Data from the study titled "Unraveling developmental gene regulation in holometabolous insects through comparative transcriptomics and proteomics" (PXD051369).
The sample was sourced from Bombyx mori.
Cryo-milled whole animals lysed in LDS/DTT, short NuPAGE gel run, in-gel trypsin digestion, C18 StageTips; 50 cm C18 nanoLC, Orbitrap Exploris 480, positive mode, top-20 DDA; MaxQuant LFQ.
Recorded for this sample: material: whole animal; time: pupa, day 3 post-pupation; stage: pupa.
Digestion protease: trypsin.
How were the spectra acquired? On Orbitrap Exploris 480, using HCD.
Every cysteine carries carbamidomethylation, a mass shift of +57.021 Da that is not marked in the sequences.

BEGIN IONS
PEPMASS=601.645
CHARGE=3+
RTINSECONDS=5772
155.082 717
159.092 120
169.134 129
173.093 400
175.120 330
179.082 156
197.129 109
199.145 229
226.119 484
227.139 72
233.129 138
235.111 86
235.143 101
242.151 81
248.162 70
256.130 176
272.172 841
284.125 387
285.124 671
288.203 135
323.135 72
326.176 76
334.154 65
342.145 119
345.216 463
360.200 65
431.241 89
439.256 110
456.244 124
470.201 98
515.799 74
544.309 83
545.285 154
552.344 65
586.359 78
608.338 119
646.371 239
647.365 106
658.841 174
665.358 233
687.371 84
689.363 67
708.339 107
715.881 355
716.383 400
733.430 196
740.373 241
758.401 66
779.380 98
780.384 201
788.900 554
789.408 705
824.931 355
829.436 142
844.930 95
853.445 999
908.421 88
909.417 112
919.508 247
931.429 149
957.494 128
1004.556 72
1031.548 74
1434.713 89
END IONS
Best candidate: PGAFTNQIQAAFREPR (0.90)
Observed mass: 1801.913 Da | Termini: one end was not made by the enzyme | Stretches of unproven order: I8-E14
What each peak is: 175.120 y1; 272.172 y2; 544.309 y9++; 608.338 y10++; 665.358 y11++; 715.881 y12++; 789.408 y13++; 824.931 y14++; 853.445 y15++; 155.082 b2; 226.119 b3; 758.401 y6-NH3; 844.930 y15-NH3++; 242.151 internal QI; 716.383 y12++ isotope